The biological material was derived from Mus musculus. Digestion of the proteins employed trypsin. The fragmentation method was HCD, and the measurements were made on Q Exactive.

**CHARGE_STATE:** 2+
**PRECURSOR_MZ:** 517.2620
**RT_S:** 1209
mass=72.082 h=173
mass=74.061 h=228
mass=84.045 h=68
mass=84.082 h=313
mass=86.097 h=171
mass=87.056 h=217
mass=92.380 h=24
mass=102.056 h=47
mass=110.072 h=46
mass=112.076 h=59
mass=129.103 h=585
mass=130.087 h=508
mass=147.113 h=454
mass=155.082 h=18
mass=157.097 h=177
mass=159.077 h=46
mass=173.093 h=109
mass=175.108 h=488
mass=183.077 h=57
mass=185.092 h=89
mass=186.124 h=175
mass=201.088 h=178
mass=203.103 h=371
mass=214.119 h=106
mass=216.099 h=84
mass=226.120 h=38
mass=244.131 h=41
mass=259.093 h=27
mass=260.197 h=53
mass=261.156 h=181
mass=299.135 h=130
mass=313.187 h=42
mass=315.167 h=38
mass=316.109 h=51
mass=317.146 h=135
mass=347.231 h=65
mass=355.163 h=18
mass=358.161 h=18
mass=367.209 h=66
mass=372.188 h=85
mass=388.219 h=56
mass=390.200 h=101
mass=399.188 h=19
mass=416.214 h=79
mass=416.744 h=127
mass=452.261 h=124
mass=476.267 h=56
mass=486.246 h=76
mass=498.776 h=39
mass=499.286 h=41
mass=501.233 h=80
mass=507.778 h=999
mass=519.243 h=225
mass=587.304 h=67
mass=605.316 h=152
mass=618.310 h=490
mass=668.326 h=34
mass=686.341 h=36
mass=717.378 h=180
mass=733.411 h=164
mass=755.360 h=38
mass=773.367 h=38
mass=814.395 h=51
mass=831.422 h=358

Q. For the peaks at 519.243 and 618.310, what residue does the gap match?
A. A residue mass of 99.068, that of valine (V), matches the observed gap of 99.067.

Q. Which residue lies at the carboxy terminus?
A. It is lysine (K).

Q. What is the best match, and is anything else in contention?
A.
- TTNVVEENK (prob. 99%)

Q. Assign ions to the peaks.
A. 72.08 is immonium V; 74.06 is a1; 84.05 is immonium E-18; 84.08 is immonium K-17; 87.06 is immonium N; 102.06 is immonium E; 129.10 is y1-18; 130.09 is y1-17; 147.11 is y1; 175.11 is a2; 185.09 is b2-18; 186.12 is int NV-28; 203.10 is b2; 214.12 is int NV; 216.10 is int TN; 244.13 is y2-17; 259.09 is int EE; 261.16 is y2; 299.14 is b3-18; 313.19 is int NVV; 315.17 is int TNV; 317.15 is b3; 358.16 is int VEE; 372.19 is y3-18; 388.22 is a4; 390.20 is y3; 399.19 is b4-17; 416.21 is b4; 501.23 is y4-18; 519.24 is y4; 618.31 is y5; 717.38 is y6; 755.36 is b7-18; 773.37 is b7; 814.40 is y7-17; 831.42 is y7
Probable second peptide in the scan: EAVKEESIK (2+), giving 201.09 is b2; 260.20 is y2; 347.23 is y3; 605.32 is y5; 686.34 is b6; 733.41 is y6